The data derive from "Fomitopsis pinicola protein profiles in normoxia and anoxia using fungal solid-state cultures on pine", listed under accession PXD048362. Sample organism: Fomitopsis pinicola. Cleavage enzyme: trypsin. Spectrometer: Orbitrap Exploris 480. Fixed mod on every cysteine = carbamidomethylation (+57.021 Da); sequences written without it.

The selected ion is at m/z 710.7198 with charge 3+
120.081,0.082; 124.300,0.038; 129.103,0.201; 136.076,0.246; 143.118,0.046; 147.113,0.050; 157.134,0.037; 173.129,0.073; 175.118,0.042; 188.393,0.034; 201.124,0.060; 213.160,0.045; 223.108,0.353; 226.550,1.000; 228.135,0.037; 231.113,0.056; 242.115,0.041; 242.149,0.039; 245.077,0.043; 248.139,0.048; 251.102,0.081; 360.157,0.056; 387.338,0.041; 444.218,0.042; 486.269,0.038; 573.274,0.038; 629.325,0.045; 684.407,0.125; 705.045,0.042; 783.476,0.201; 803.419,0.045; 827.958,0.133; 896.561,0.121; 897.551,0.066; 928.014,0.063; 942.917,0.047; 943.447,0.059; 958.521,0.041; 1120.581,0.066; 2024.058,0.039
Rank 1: QFTVDELSADKLVVVRPVD
Confidence in the match: 90%
PTMs: none
Molecular formula: C95H156N24O31
Mass error: +0.3 ppm
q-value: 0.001
Source protein: Transcription elongation factor SPT5 (FOMPIDRAFT_1035595, S8EE70)
Position in protein: 1073-1091
Measured neutral mass: 2129.138 Da
Order taken from the database: Q1-F2, T3-V4, D5-K11, R16-D19
Assignments: 486.27 -> y4 | 684.41 -> y6 +VV | 783.48 -> y7 +V | 896.56 -> y8 +L | 827.96 -> y15^2 | 928.01 -> y17^2 +TV | 360.16 -> b3-NH3 | 573.27 -> b5-H2O | 248.14 -> a2 | 705.05 -> prec-NH3^3 | 120.08 -> imm F